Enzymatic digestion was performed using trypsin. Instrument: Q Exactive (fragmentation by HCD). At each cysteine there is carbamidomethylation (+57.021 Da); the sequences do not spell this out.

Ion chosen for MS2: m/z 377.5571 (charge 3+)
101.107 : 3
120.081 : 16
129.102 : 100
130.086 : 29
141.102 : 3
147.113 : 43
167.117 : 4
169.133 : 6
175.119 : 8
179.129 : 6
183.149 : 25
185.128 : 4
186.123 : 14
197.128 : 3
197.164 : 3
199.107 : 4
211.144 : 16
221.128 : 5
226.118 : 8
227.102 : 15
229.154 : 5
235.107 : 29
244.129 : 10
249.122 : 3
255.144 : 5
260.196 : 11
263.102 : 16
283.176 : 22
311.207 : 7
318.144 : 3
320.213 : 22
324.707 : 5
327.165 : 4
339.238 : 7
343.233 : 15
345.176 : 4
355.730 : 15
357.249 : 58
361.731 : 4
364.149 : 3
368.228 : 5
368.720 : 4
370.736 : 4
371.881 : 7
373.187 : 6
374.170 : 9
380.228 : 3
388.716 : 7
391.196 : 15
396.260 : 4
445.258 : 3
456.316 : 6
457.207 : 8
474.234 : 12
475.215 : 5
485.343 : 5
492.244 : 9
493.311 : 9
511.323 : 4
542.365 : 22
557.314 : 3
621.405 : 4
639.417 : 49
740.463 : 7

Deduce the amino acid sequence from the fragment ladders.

The 3+ precursor at m/z 377.5571 corresponds to a neutral mass of 1129.649 Da.

In the y series, reading runs from the C-terminus and begins at water plus a proton (19.018):
y1 147.113: +128.095 = K
y2 260.196: +113.083 = L/I
y3 357.249: +97.053 = P
y4 485.343: +128.094 = K
y5 542.365: +57.022 = G
y6 639.417: +97.052 = P
y7 740.463: +101.046 = T
What is left from the last y ion to MH+: 390.19 = a gap that this step does not resolve

b series, N-terminal end first, starting from the mass of a proton (1.007):
b2 244.129: +243.122 = a gap consistent with D + K, or R + S
b3 391.196: +147.067 = F
b4 492.244: +101.048 = T

Partial sequence: [243.122 Da]FTPGKPLK. L stands for leucine or isoleucine, which have the same mass.

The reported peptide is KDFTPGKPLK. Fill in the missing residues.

- KD: calculated 243.122, observed 243.122
Calculated mass 1129.650 Da; observed 1129.649 Da.

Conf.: 99%
Peak identities: 129.102 [y1-H2O], 357.249 [y3], 639.417 [y6], 147.113 [y1], 235.107 [DF-CO internal], 130.086 [y1-NH3], 183.149 [PL-CO internal], 283.176 [PGK internal], 542.365 [y5], 320.213 [y6 2+], 211.144 [PL internal], 120.081 [F immonium], 263.102 [DF internal], 227.102 [b2-NH3], 391.196 [b3], 186.123 [GK internal], 474.234 [b4-H2O], 260.196 [y2], 244.129 [b2], 493.311 [PGKPL internal], 492.244 [b4], 374.170 [b3-NH3], 226.118 [b2-H2O], 339.238 [y3-H2O], 740.463 [y7], 371.881 [parent-NH3 3+], 179.129 [y3 2+], 373.187 [b3-H2O], 475.215 [b4-NH3], 221.128 [FT-CO internal], 485.343 [y4], 361.731 [y7-H2O 2+], 370.736 [y7 2+], 199.107 [TP internal], 396.260 [GKPL internal], 101.107 [a1], 364.149 [DFT internal], 249.122 [FT internal], 380.228 [PGKP internal]